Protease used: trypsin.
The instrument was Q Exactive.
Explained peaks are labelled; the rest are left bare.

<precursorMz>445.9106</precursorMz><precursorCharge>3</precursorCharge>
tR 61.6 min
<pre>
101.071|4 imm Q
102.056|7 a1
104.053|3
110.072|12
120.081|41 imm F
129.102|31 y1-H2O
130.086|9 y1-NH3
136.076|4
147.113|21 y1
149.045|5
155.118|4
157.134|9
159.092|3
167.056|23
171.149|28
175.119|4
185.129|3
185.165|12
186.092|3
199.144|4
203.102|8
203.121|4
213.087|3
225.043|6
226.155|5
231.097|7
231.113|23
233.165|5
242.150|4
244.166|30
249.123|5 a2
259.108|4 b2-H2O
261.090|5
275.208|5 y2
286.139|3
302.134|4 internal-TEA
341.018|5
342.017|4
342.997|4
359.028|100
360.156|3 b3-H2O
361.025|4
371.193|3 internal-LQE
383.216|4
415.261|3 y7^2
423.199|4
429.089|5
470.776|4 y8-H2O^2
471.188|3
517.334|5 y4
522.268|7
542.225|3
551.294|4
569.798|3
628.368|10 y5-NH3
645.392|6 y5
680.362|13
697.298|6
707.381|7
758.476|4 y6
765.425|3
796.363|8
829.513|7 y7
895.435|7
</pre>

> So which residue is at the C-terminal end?
K = lysine.

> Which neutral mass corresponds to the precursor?
Take the m/z, subtract 1.00728, multiply what remains by 3, and you get 1334.710 Da.

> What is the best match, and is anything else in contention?
  EFTEALQELKK	0.99

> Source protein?
MacroH2A.1 histone (LOC127364742, A0A8C4ESS2), residues 248 to 258.